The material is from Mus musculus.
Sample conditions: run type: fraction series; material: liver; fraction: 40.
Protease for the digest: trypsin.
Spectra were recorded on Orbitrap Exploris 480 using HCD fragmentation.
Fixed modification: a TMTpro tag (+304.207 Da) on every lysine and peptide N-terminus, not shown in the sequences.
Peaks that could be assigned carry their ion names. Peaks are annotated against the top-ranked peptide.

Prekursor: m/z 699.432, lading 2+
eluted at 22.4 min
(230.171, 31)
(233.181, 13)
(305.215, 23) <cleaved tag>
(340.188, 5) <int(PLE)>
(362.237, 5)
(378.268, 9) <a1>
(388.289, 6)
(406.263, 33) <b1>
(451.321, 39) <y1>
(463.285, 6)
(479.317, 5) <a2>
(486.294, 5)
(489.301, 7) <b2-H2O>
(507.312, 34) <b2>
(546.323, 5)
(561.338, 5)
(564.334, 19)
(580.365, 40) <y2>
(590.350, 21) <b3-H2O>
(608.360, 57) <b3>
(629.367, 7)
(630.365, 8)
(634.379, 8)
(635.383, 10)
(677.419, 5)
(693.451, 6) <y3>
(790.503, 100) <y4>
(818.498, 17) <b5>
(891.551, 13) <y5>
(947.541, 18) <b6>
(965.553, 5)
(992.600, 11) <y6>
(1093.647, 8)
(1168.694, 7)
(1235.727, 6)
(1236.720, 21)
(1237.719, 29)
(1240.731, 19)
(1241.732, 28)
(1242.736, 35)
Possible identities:
1. TTTPLEK (prob. 0.99)
PTMs: only the fixed ones; Molecular formula: C50[13C]14H110N10[15N]4O19; Calculated monoisotopic mass: 1396.8423 Da; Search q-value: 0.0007; Organism: Mus musculus